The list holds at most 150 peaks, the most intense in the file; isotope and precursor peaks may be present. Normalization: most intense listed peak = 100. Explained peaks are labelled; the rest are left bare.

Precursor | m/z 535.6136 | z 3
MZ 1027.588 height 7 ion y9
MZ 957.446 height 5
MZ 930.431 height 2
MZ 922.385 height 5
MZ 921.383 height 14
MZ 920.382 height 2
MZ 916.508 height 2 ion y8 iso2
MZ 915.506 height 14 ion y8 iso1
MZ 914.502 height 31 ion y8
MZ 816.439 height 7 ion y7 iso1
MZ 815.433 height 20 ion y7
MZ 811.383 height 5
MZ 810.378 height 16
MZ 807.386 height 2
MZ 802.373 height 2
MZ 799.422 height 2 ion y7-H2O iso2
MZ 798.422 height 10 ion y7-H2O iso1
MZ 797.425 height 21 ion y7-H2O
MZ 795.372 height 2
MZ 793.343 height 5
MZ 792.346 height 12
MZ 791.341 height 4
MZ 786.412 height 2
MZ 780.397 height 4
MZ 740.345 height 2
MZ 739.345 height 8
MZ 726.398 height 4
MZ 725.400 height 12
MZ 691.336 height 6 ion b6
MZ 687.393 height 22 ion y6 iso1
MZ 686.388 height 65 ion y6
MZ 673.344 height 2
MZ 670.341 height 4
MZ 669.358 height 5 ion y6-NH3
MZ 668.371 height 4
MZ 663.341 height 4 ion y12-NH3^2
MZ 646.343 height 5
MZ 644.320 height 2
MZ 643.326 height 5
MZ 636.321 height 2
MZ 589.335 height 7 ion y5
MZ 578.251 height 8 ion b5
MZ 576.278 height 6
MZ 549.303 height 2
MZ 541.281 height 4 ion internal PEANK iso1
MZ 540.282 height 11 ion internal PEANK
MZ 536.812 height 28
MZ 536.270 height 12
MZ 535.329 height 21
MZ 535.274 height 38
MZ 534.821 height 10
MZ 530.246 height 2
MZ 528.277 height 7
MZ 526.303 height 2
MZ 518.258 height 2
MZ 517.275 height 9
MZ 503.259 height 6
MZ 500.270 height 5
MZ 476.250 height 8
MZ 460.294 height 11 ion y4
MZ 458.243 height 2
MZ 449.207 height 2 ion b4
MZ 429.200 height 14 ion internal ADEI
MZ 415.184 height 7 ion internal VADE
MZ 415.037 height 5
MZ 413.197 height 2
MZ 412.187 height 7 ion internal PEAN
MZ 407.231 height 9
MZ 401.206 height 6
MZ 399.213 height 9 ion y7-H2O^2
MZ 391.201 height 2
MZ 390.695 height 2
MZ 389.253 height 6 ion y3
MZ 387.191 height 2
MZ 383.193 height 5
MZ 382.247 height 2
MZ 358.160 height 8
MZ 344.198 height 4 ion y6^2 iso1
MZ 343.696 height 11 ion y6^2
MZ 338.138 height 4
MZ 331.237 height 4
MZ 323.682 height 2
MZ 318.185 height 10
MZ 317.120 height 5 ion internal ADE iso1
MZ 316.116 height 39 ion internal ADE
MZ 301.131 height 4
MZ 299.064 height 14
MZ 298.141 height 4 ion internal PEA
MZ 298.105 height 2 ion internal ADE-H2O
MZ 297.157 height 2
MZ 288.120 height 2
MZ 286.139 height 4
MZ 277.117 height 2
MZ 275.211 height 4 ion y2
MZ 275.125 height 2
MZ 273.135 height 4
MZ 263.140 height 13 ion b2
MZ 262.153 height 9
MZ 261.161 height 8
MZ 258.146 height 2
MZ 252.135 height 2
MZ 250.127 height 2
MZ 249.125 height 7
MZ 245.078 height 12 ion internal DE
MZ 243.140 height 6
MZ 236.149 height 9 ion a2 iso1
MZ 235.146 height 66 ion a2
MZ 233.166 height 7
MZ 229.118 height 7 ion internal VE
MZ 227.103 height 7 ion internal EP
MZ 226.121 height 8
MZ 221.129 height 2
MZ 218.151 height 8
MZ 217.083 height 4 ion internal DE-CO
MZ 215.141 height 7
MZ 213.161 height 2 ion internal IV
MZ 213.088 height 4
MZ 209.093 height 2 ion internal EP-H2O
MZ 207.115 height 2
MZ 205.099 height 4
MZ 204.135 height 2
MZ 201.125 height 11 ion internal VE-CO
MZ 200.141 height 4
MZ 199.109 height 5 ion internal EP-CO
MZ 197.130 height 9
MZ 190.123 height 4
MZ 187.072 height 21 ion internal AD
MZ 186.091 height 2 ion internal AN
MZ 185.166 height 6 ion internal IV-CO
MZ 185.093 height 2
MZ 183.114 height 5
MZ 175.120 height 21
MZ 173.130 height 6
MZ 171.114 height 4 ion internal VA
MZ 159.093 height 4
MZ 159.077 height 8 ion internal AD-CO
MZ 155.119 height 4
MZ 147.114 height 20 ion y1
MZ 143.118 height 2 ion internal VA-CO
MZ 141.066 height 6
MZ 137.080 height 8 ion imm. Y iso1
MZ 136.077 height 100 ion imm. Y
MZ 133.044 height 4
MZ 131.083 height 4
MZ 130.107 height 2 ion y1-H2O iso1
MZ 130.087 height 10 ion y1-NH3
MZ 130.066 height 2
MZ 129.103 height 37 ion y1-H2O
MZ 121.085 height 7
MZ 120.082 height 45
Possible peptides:
#1 YVADEIVEPEANKK - 0.99
Modified residues: none
Molecular formula: C71H113N17O25
Intensity explained: 55%
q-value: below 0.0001
Order not shown by the fragments: Y1-V2, A3-D4

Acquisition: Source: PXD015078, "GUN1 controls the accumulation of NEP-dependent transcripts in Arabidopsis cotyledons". Taxon: Arabidopsis thaliana. The digestion used trypsin. The measurements were made on Q Exactive.